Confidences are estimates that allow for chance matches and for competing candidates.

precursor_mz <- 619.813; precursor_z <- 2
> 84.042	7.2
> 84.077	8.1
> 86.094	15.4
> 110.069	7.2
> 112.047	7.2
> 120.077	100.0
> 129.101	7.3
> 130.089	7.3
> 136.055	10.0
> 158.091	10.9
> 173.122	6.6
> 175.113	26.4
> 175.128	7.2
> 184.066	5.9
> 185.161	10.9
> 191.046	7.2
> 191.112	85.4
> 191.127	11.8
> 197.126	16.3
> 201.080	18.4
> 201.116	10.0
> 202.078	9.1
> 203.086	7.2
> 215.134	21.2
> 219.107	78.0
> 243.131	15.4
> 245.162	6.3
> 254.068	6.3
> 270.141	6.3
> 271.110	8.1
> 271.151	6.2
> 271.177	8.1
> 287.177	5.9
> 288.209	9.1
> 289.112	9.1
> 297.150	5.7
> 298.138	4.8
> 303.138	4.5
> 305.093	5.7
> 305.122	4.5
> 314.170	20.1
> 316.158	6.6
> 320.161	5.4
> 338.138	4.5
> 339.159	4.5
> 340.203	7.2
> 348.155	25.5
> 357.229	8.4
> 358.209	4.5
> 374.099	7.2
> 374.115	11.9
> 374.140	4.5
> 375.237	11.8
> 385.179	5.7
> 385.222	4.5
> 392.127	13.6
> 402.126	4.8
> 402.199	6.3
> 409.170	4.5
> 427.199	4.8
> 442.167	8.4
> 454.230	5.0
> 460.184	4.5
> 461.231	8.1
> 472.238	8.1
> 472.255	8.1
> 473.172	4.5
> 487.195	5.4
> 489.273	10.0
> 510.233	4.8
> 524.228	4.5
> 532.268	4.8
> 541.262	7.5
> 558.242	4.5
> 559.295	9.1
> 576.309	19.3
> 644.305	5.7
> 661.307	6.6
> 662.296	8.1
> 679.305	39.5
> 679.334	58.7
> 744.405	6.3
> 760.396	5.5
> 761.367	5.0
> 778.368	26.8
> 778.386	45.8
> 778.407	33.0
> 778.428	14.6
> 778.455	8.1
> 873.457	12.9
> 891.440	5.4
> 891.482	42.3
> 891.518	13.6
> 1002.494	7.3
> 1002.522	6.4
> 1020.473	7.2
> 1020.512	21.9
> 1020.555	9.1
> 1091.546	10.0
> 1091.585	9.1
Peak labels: imm(L/I) = 86.094; y1-NH3 = 158.091; y2-NH3 = 271.177; y2 = 288.209; int SNS = 289.112; int CSN = 305.093; int AEL = 314.170; a3 = 320.161; b3 = 348.155; y3-H2O = 357.229; y3-NH3 = 358.209; y3 = 375.237; int SNSL = 402.199; b4 = 461.231; y4-NH3 = 472.255; y4 = 489.273; y5 = 576.309; y6-H2O = 661.307; y6-NH3 = 662.296; y7-NH3 = 761.367; y7 = 778.386; y8-H2O = 873.457; y8 = 891.482; y9-H2O = 1002.494; y9 = 1020.512; y10 = 1091.546
First choice: FAELVCSNSLR
Confidence: 0.99
Alternative assignments: none in contention
Modified residues: none; Elemental formula: C53H87N15O17S; Monoisotopic mass: 1237.6125 Da; From protein: Methylenetetrahydrofolate--tRNA-(uracil-5-)-methyltransferase TrmFO (trmFO, P39815); Taxon: Bacillus subtilis; Measured neutral mass: 1237.611 Da

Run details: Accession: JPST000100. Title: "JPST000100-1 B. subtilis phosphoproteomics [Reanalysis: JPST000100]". The analysed material came from Bacillus subtilis. Recorded for this sample: extract: phosphopeptide enrichment. Digestion of the proteins employed trypsin. Acquired on TripleTOF 5600.